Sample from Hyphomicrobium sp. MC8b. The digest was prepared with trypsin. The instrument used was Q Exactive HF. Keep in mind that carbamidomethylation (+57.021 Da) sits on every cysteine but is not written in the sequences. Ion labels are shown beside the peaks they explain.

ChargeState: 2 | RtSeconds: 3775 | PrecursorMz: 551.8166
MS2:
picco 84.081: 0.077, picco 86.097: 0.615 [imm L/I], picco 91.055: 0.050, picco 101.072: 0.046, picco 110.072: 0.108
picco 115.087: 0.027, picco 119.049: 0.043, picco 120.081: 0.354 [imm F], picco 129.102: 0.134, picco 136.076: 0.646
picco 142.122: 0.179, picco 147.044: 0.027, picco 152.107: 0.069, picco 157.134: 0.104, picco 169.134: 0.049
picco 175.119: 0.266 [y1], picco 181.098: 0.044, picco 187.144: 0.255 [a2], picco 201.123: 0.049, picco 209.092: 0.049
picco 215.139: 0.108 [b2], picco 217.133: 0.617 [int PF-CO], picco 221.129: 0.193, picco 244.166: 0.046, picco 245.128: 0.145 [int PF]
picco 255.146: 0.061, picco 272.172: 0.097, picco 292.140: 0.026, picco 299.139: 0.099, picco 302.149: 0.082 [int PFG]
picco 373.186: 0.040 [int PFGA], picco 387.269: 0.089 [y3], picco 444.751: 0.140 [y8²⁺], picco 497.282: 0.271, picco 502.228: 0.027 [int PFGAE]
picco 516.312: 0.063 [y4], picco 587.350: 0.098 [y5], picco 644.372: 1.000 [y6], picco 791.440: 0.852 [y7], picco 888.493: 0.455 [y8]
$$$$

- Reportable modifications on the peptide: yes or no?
  No modifications to list.

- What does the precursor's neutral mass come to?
  Evaluating 2 × (m/z − 1.00728) gives 1101.619 Da.

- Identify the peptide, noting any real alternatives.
  LTPFGAELVR
Confidence in the match: 0.99

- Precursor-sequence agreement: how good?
  A theoretical m/z of 551.8164 puts the error at +0.4 ppm.

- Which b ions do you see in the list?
  b2.

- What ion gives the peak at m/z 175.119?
  Peak m/z 175.119 -> y1: the last residue (R), charge 1+.

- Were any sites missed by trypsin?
  No missed sites.